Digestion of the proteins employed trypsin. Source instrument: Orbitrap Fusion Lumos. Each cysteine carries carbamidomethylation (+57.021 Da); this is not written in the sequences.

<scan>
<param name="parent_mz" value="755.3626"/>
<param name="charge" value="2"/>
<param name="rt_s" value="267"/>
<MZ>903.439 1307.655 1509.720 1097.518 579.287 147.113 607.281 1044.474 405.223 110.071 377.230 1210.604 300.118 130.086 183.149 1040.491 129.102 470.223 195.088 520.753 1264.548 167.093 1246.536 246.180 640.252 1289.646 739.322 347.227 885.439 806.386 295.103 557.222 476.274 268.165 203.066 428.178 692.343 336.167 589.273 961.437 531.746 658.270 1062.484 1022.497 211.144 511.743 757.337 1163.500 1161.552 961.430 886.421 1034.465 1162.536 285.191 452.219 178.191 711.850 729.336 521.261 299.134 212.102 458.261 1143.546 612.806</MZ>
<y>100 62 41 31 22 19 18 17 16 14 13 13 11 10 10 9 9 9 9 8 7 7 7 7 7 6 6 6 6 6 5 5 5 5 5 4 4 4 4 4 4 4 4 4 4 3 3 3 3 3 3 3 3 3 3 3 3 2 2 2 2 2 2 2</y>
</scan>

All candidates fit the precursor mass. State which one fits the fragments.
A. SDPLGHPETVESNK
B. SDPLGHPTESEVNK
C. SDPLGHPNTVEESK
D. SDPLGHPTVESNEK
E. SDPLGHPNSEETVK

The answer is SDPLGHPNSEETVK, option E. The number of matched b and y ions is 15 for A, 14 for B, 15 for C, 14 for D and 20 for E.

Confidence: 0.99
Marked peaks:
110.071,immonium H
129.102,y1-H2O
130.086,y1-NH3
147.113,y1
167.093,internal GH-CO
183.149,internal PL-CO
195.088,internal GH
203.066,b2
211.144,internal PL
212.102,internal PN
246.180,y2
268.165,internal PLG
299.134,internal PNS
300.118,b3
347.227,y3
405.223,internal PLGH
428.178,internal PNSE
452.219,y8 2+
458.261,y4-H2O
470.223,b5
476.274,y4
511.743,y9-H2O 2+
520.753,y9 2+
557.222,internal PNSEE
579.287,a6
589.273,b6-H2O
607.281,b6
658.270,internal PNSEET
692.343,y6
711.850,y13 2+
806.386,y7
886.421,y8-NH3
903.439,y8
1040.491,y9
1097.518,y10
1163.500,b11
1210.604,y11
1246.536,b12-H2O
1264.548,b12
1289.646,y12-H2O
1307.655,y12
1509.720,p